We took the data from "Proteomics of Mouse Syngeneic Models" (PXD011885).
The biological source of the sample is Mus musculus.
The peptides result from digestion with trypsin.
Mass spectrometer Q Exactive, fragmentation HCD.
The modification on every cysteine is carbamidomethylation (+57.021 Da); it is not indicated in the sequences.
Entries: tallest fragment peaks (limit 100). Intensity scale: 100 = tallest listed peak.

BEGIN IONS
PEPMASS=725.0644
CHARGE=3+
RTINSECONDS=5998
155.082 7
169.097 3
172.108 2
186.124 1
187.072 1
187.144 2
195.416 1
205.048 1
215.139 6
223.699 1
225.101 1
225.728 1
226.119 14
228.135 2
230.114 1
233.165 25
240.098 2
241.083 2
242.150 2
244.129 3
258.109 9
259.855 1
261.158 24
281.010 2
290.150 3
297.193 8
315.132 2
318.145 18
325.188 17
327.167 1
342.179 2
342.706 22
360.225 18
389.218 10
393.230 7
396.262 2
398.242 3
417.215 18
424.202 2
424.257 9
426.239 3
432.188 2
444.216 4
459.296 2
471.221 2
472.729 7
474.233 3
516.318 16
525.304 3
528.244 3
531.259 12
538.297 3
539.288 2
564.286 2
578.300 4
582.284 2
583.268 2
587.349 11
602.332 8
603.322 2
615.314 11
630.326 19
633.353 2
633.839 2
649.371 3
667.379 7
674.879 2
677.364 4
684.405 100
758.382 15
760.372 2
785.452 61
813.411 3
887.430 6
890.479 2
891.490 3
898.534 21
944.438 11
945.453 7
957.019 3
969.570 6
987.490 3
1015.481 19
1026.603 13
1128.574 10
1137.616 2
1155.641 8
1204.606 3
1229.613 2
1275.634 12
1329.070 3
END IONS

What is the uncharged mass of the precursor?
2172.171 Da, obtained as 3 × (m/z − 1.00728).

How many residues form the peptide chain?
Length: 22 residues.

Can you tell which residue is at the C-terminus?
K (lysine).

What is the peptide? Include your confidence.
FLPGYVGGVQEGAITPAGVVNK
Reliability: confident

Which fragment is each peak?
155.082 is internal PG, 169.097 is internal PA, 187.072 is internal EG, 187.144 is internal IT-CO, 215.139 is internal IT, 226.119 is internal PAG, 228.135 is internal VQ, 230.114 is internal QE-CO, 233.165 is a2, 240.098 is internal QE-H2O, 242.150 is internal GAI, 244.129 is y2-NH3, 258.109 is internal QE, 261.158 is b2, 315.132 is internal QEG, 318.145 is internal PGY, 325.188 is internal PAGV, 327.167 is internal TPAG, 342.179 is internal GGVQ, 342.706 is y7 2+, 360.225 is y3, 393.230 is y8 2+, 417.215 is internal PGYV, 424.257 is internal PAGVV, 459.296 is y4, 474.233 is internal PGYVG, 516.318 is y5, 531.259 is internal PGYVGG, 538.297 is internal PAGVVN, 578.300 is b5, 587.349 is y6, 633.353 is y13-H2O 2+, 633.839 is y13-NH3 2+, 649.371 is a6, 667.379 is y7-NH3, 677.364 is b6, 684.405 is y7, 785.452 is y8, 890.479 is b9, 898.534 is y9, 957.019 is y20 2+, 969.570 is y10, 1026.603 is y11, 1137.616 is y12-H2O, 1155.641 is y12, 1204.606 is b12, 1275.634 is b13

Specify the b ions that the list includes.
b2, b5, b6, b9, b12 and b13.

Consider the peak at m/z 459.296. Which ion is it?
m/z: 459.296 | Ion: y4 | Description: the last 4 residues (VVNK), charge 1+

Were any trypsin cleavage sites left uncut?
No.